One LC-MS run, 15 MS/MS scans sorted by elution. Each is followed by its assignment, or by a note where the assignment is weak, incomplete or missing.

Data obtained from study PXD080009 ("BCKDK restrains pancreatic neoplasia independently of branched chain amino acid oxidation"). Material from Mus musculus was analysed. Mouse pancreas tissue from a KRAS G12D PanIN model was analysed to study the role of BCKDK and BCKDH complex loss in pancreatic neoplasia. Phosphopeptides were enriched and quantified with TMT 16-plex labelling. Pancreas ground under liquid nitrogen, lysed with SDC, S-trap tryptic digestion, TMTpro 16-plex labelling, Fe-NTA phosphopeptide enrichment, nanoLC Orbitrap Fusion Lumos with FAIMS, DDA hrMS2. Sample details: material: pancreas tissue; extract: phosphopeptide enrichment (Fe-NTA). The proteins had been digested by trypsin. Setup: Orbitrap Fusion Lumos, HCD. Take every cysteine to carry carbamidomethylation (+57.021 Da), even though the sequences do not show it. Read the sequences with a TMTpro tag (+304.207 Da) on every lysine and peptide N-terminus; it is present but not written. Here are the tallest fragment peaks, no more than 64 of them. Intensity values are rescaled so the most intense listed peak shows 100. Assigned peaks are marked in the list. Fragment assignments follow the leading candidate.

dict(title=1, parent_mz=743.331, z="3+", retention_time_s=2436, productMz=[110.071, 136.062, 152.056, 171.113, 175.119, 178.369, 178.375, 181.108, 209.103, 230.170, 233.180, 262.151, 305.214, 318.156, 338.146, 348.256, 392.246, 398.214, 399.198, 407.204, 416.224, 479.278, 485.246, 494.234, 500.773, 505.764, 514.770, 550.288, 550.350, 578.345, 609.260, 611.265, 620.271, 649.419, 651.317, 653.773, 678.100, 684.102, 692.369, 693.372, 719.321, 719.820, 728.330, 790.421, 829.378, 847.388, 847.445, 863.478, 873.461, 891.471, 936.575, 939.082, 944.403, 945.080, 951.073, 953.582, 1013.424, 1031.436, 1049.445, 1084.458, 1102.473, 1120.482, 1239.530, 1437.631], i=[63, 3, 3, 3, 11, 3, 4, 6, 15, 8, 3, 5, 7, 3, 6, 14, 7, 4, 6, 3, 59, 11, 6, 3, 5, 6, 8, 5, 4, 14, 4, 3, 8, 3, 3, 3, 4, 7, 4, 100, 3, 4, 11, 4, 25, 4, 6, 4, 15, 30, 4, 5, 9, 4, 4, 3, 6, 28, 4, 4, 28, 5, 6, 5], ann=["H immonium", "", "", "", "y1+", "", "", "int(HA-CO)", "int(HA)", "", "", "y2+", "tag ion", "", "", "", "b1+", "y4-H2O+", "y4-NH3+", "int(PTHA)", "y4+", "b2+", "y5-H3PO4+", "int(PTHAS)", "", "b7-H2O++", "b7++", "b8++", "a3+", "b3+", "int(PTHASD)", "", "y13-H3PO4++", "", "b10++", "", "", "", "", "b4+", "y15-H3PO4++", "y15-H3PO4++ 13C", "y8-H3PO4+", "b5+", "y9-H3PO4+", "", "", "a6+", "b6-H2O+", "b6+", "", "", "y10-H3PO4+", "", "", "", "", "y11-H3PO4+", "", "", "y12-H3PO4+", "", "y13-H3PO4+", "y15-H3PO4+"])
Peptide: SSVDPTHASDTGGES(+79.97)PGSR (confidence 0.99)
Monoisotopic mass: 2226.9715 Da; Bonds covered: 12 of 18

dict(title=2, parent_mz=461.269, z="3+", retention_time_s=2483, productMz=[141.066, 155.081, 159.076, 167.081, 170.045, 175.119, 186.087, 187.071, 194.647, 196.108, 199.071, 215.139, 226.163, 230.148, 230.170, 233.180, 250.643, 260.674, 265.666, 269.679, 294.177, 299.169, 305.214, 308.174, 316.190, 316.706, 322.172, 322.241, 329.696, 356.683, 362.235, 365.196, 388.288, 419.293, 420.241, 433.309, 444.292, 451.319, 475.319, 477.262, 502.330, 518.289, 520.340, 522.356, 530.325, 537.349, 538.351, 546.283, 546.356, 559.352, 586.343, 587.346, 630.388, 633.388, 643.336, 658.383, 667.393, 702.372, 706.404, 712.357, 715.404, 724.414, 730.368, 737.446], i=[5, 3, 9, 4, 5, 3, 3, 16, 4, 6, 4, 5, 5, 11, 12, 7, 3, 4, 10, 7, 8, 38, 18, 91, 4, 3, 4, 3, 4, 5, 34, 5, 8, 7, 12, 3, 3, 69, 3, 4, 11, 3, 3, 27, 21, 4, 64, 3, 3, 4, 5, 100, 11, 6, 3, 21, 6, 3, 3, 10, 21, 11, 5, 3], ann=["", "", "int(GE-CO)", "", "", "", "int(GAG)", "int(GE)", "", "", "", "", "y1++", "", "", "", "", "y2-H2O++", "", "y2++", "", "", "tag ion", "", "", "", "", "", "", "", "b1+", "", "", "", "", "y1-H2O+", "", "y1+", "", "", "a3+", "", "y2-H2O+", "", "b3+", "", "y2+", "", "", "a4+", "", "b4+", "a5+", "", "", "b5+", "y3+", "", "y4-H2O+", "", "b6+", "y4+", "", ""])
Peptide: GPAGAGESK (confidence 0.99)
Monoisotopic mass: 1380.7858 Da; Bonds covered: 7 of 8; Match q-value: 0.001

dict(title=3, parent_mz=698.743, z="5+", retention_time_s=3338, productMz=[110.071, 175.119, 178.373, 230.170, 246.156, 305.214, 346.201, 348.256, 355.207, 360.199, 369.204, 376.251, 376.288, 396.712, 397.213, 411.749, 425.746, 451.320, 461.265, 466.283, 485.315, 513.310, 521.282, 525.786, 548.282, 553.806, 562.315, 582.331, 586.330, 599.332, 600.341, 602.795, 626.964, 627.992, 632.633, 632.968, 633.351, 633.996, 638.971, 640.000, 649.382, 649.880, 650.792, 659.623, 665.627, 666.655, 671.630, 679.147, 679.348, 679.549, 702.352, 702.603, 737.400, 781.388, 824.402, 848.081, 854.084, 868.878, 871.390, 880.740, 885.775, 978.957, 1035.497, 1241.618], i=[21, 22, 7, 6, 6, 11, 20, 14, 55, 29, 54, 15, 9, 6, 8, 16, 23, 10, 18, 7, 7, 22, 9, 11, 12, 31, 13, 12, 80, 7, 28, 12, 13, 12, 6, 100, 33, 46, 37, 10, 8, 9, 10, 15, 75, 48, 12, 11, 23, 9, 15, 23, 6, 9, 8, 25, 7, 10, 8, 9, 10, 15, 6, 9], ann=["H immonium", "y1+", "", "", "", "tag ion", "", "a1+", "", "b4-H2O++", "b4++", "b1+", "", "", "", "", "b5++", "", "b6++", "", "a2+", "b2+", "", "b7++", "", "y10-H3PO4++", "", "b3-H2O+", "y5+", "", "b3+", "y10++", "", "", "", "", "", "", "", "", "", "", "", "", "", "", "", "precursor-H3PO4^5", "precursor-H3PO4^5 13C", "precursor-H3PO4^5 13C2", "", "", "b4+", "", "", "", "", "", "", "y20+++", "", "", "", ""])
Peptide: AHSHLAEEEGEDKEDSRPPT(+79.97)PVSQR (confidence 0.55); alternatively AHSHLAEEEGEDKEDS(+79.97)RPPTPVSQR (confidence 0.35)
The site of the modification is ambiguous.

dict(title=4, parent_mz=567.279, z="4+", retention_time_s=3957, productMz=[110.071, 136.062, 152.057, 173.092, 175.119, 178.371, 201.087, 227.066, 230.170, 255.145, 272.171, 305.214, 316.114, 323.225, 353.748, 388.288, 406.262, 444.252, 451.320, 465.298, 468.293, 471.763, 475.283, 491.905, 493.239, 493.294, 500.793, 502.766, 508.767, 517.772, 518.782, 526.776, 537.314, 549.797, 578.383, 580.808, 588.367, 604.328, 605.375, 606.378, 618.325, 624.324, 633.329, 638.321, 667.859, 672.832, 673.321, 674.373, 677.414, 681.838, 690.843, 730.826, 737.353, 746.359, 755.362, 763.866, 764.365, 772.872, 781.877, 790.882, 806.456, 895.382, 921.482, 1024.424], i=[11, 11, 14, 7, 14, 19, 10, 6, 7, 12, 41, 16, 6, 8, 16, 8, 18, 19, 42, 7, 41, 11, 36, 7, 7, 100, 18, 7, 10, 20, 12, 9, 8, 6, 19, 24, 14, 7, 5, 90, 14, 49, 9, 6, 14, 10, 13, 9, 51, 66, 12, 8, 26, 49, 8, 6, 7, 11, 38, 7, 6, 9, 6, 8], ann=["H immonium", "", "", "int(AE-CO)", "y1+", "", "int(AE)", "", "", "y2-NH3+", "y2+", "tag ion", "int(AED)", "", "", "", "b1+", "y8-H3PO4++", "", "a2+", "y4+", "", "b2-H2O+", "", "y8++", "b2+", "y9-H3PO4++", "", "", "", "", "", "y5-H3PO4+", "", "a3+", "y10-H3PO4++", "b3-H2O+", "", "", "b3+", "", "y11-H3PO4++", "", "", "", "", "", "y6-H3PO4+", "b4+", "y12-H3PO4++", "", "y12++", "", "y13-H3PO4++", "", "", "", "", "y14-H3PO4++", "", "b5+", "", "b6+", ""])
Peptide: TSLAEDSCLGRHS(+79.97)PVPR (confidence 0.99)
Monoisotopic mass: 2265.0898 Da; Bonds covered: 10 of 16; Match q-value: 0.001

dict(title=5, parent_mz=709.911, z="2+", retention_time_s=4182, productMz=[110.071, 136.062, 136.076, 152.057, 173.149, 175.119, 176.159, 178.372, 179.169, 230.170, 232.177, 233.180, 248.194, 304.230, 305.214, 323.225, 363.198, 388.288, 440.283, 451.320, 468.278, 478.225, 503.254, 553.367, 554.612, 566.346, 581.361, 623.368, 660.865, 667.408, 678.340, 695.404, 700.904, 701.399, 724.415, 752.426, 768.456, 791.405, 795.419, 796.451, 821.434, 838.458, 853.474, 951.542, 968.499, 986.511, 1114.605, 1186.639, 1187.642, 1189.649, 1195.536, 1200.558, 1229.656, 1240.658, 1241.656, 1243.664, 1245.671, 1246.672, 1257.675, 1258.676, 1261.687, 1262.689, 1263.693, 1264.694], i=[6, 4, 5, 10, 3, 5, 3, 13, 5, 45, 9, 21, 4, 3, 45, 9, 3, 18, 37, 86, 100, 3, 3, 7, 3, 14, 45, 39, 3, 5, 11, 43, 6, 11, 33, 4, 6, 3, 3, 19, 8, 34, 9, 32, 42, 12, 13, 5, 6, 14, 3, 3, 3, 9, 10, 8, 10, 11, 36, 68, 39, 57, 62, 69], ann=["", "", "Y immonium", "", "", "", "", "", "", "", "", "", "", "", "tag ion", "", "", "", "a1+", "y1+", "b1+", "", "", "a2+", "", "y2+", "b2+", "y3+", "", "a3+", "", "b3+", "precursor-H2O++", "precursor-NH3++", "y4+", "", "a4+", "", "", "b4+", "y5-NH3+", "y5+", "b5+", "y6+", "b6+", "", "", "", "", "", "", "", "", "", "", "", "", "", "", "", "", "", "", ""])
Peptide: YLNTGDK (confidence 0.99)
Monoisotopic mass: 1417.8062 Da; Bonds covered: 6 of 6; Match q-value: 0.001

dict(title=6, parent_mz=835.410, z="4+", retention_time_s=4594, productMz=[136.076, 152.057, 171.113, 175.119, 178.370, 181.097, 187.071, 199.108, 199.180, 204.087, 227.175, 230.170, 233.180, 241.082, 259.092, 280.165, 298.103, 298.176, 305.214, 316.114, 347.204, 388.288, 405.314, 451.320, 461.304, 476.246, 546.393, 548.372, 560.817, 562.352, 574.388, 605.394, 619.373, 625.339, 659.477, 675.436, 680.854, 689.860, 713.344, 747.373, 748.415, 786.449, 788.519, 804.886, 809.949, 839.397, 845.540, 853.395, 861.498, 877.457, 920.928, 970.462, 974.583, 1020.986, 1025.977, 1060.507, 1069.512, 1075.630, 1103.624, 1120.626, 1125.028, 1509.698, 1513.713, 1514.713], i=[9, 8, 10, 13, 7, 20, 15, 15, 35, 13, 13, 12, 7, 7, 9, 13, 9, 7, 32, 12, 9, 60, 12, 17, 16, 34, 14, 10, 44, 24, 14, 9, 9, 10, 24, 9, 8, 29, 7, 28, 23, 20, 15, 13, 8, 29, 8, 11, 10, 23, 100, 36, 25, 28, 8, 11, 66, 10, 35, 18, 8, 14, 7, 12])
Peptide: unidentified

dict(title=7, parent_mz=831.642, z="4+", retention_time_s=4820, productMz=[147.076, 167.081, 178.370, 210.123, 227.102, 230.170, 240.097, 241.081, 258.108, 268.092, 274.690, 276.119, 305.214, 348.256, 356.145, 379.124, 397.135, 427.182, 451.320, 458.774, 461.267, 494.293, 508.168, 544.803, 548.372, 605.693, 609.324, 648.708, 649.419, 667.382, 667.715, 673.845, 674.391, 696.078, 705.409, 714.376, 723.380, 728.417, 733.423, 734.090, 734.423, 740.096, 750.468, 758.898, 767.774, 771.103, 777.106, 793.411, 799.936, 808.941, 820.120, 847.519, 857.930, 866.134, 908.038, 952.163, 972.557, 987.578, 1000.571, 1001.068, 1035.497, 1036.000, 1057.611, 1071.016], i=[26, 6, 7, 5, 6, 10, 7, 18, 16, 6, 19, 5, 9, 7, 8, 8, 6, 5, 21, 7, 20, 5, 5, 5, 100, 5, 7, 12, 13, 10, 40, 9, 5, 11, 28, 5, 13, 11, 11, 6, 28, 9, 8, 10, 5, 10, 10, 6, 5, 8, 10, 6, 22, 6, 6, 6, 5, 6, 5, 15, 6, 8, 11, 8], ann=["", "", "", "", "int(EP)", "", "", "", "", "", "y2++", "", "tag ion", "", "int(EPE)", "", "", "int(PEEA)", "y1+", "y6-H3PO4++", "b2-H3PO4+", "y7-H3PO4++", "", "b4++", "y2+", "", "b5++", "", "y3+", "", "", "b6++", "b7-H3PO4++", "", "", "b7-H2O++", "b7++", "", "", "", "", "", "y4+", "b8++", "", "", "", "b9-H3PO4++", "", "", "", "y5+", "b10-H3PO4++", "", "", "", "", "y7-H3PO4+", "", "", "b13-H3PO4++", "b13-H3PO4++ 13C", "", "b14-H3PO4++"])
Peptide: SS(+79.97)PKEEVAS(+79.97)EPEEAAS(+79.97)PTTPK (confidence 0.90); alternatively S(+79.97)SPKEEVAS(+79.97)EPEEAAS(+79.97)PTTPK (confidence 0.10)
The site of the modification is ambiguous.
Monoisotopic mass: 3322.5482 Da; Bonds covered: 10 of 20; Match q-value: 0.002

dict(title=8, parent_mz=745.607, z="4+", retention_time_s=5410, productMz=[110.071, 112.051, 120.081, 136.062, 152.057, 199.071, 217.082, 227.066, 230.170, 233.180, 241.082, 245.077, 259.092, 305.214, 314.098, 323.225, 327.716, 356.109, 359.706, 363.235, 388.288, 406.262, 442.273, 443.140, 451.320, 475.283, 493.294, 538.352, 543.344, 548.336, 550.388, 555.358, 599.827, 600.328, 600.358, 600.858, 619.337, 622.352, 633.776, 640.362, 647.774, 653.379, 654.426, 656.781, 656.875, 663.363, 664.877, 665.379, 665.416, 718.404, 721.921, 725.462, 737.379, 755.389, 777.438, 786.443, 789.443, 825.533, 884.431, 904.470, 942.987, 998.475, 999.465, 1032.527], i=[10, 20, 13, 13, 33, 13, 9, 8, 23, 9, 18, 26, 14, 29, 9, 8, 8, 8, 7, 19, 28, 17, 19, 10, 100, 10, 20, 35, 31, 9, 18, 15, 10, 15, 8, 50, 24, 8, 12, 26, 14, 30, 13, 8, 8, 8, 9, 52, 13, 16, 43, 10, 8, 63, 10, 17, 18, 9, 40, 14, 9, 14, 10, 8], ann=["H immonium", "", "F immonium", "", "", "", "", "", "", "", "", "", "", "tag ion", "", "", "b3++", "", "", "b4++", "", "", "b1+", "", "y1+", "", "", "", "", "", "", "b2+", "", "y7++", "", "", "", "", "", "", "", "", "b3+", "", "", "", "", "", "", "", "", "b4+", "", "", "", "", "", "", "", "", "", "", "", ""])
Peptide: HLVAM(+15.99)QQY(+79.97)LS(+79.97)ELT(+79.97)GFLHK (confidence 0.30)

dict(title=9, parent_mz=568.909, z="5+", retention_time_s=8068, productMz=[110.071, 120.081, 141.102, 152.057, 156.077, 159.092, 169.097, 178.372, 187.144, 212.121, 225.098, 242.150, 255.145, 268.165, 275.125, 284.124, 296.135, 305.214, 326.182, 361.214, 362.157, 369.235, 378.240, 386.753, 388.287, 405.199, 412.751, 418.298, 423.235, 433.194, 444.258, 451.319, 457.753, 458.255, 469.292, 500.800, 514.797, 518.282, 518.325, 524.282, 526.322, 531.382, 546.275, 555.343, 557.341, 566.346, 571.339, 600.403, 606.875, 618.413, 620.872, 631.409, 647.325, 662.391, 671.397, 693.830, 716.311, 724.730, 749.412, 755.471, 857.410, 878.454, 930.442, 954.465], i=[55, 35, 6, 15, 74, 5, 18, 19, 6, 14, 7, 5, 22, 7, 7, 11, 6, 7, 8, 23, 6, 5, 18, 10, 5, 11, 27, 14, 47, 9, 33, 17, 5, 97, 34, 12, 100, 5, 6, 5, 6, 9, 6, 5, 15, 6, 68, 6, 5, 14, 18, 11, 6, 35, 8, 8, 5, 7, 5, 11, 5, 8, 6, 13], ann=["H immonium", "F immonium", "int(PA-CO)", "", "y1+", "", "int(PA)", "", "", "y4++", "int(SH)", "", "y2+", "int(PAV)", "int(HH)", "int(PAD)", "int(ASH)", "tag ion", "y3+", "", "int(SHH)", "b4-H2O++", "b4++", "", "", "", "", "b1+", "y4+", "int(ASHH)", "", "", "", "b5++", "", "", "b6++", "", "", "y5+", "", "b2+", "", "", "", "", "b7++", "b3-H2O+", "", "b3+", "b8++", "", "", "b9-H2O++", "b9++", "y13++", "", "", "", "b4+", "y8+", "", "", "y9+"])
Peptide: LLSHCLLVTLASHHPADFTPAVH (confidence 0.99)
Monoisotopic mass: 2839.5128 Da; Bonds covered: 17 of 22; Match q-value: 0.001

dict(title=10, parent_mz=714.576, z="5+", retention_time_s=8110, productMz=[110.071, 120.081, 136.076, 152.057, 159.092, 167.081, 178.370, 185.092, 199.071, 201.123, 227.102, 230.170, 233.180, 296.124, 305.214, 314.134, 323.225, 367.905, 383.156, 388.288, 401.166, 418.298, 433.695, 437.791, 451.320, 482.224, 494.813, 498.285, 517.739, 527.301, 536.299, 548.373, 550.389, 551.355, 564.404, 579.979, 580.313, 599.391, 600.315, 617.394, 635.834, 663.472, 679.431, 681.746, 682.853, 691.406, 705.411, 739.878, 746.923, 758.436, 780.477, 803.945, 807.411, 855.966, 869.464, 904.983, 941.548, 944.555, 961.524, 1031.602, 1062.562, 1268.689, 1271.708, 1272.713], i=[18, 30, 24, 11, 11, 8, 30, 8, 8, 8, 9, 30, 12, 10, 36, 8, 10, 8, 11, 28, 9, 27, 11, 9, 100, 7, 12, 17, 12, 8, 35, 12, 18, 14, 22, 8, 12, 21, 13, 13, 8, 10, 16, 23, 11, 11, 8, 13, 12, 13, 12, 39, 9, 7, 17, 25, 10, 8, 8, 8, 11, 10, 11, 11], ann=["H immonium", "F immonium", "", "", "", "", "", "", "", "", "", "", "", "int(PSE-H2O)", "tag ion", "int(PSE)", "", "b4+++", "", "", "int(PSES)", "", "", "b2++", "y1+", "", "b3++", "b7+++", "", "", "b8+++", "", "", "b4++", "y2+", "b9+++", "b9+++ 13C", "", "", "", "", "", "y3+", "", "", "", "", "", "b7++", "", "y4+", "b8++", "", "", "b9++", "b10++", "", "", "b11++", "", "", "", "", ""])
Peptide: KHNLFEDNMALPSESVS(+79.97)SLTDLK as its M+1 isotope (confidence 0.30); alternatively KHNLFEDNMALPSESVSS(+79.97)LTDLK as its M+1 isotope (confidence 0.25); alternatively KHNLFEDNMALPS(+79.97)ESVSSLTDLK as its M+1 isotope (confidence 0.20); alternatively KHNLFEDNMALPSES(+79.97)VSSLTDLK as its M+1 isotope (confidence 0.20)
The site of the modification is ambiguous.

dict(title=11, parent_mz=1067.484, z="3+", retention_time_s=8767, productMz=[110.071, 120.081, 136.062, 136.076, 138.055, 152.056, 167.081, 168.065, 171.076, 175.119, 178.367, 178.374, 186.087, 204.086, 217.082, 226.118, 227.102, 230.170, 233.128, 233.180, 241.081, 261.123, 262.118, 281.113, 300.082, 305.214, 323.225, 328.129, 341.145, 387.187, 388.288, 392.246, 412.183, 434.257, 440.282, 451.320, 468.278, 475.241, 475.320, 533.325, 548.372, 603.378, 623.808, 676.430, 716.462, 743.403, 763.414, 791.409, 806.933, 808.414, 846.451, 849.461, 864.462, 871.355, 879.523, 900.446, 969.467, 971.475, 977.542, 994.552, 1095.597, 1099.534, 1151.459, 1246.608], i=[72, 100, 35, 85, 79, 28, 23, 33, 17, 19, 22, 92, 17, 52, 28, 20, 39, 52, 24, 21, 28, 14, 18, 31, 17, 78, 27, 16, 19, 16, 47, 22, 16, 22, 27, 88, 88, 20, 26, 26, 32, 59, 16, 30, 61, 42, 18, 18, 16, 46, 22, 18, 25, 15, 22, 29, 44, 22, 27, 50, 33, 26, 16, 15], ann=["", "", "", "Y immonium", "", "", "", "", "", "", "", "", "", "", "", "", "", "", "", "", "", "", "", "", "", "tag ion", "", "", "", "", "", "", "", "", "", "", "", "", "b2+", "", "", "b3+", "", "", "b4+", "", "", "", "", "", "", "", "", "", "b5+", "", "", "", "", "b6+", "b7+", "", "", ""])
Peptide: GIQLYDTPY(+79.97)EPEGQSVDSDSESTVSL (confidence 0.25); alternatively GIQLYDTPYEPEGQSVDSDS(+79.97)ESTVSL (confidence 0.05); alternatively GIQLYDTPYEPEGQSVDSDSES(+79.97)TVSL (confidence 0.05); alternatively GIQLYDTPYEPEGQSVDS(+79.97)DSESTVSL (confidence 0.05)
The site of the modification is ambiguous.

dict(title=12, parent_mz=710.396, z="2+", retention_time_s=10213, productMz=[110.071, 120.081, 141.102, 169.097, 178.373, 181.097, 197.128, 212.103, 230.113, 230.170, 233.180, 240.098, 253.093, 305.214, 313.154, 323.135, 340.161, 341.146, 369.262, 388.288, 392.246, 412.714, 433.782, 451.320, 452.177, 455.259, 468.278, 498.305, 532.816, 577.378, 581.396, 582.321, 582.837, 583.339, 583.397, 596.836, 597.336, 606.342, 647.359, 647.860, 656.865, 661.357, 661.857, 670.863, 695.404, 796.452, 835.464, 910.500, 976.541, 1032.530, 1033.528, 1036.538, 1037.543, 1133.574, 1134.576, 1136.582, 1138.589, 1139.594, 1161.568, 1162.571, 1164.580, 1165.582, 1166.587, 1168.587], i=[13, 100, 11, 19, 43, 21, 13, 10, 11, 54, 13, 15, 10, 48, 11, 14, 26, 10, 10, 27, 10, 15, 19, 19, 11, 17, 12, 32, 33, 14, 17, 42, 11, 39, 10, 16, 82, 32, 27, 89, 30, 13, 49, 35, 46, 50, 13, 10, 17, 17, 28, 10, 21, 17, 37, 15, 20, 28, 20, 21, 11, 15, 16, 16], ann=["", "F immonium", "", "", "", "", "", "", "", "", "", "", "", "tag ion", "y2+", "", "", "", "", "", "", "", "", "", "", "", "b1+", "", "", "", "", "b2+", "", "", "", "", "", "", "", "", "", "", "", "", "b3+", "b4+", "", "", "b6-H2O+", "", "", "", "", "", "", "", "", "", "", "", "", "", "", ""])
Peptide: YNLTPTIFF (confidence 0.60)

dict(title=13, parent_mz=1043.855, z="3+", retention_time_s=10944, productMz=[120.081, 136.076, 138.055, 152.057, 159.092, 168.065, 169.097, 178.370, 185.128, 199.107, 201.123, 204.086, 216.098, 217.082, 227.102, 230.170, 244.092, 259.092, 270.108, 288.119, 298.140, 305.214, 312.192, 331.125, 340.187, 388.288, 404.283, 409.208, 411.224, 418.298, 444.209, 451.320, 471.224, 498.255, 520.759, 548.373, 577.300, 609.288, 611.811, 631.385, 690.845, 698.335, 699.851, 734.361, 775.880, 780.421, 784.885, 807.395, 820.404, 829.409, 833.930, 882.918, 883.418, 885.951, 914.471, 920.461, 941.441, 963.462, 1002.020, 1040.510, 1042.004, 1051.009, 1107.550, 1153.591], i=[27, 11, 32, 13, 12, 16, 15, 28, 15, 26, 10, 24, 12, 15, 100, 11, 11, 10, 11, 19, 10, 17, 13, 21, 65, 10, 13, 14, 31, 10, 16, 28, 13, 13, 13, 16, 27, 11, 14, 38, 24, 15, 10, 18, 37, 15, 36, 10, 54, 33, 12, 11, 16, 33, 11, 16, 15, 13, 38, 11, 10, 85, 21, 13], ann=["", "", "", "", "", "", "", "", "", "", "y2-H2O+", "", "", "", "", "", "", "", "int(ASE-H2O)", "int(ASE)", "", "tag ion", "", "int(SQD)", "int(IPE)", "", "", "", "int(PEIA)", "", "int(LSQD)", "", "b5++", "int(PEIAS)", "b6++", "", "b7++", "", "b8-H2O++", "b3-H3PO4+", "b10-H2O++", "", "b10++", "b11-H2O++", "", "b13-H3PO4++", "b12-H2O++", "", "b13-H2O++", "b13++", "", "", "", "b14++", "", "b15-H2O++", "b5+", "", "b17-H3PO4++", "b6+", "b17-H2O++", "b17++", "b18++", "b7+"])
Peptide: TRS(+79.97)PDVISSASTALSQDIPEIASEALS (confidence 0.85)
Monoisotopic mass: 3128.5451 Da; Bonds covered: 8 of 26; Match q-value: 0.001

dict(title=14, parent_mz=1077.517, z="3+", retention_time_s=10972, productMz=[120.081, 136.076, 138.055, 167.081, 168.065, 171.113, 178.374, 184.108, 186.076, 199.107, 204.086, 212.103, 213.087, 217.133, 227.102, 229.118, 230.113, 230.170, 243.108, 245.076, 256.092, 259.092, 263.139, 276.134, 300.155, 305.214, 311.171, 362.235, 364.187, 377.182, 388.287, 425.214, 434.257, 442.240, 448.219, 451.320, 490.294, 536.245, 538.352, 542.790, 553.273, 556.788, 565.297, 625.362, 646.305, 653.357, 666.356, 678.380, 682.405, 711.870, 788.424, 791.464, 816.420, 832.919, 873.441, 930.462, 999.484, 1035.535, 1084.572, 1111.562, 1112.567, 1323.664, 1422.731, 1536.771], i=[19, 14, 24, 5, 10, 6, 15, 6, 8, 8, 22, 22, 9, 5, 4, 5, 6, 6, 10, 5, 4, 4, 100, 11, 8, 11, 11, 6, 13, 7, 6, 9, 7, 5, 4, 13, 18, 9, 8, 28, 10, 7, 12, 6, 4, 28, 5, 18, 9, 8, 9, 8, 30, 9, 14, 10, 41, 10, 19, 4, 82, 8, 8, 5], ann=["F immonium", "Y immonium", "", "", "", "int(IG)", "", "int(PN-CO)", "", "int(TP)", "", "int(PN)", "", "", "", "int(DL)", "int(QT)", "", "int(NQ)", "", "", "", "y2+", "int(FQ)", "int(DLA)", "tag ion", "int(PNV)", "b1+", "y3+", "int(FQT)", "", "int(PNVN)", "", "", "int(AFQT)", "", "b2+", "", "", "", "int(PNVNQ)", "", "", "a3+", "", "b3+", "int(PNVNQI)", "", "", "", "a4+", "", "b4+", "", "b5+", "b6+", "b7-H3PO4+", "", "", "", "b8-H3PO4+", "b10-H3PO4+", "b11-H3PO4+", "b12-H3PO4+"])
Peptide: GQYYGGS(+79.97)LPNVNQIGSSSVDLAFQTPF (confidence 0.99)
Monoisotopic mass: 3229.5294 Da; Bonds covered: 8 of 26

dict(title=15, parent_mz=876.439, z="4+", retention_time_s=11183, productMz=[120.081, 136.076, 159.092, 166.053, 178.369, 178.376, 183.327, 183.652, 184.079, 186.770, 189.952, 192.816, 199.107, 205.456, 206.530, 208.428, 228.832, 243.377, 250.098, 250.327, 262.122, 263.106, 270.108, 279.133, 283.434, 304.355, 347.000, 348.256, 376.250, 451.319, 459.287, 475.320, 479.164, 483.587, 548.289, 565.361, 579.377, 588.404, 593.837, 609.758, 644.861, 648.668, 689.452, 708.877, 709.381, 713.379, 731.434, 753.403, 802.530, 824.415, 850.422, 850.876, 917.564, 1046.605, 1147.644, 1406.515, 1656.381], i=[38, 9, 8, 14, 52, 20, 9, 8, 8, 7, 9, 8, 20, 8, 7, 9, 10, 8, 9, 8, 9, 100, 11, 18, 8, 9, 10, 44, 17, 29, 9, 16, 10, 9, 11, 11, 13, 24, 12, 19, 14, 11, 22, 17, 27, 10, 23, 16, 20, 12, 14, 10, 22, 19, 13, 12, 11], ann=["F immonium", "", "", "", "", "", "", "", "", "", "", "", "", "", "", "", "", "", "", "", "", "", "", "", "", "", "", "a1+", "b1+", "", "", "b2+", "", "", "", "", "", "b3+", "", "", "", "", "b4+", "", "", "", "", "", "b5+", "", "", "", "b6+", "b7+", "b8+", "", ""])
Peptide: AVLTIDETGTEAAAATVFEAVPM(+15.99)S(+79.97)MPPILR as its M+1 isotope (confidence 0.15); alternatively AVLTIDETGTEAAAAT(+79.97)VFEAVPMSM(+15.99)PPILR as its M+1 isotope (confidence 0.10); alternatively AVLTIDETGTEAAAAT(+79.97)VFEAVPM(+15.99)SMPPILR as its M+1 isotope (confidence 0.10); alternatively AVLTIDETGT(+79.97)EAAAATVFEAVPM(+15.99)SMPPILR as its M+1 isotope (confidence 0.05)
The site of the modification is ambiguous.